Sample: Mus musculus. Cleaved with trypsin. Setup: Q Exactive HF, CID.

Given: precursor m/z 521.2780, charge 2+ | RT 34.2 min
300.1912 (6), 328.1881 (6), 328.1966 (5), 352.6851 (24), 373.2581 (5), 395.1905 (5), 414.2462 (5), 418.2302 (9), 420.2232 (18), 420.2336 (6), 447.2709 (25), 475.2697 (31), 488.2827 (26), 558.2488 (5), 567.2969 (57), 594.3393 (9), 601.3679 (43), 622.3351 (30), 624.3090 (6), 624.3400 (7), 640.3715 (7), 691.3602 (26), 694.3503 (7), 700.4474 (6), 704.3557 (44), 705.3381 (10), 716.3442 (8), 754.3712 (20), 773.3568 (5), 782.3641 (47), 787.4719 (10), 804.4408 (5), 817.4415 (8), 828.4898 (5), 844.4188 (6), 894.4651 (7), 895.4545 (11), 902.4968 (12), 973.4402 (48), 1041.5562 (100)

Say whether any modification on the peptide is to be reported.
The answer is yes: cyclisation to pyroglutamate on the N-terminus and carbamidomethylation on C6.

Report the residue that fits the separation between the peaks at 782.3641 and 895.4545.
The separation is 113.0904, consistent with leucine or isoleucine (L/I) at residue mass 113.0841.

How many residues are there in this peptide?
8 residues long.

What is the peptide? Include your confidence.
(pyro)-QLLHFC(cam)LK (confident)

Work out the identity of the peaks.
y3 420.2232
y4 567.2969
y5 704.3557
y5^2 352.6851
y6 817.4415
b4 475.2697
b5 622.3351
b6 782.3641
b7 895.4545
a4 447.2709
a5 594.3393
a6 754.3712
parent 1041.5562
int. LHFC(cam) 558.2488

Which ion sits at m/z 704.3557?
m/z 704.3557 = y5; the last 5 residues (HFCLK), charge 1+.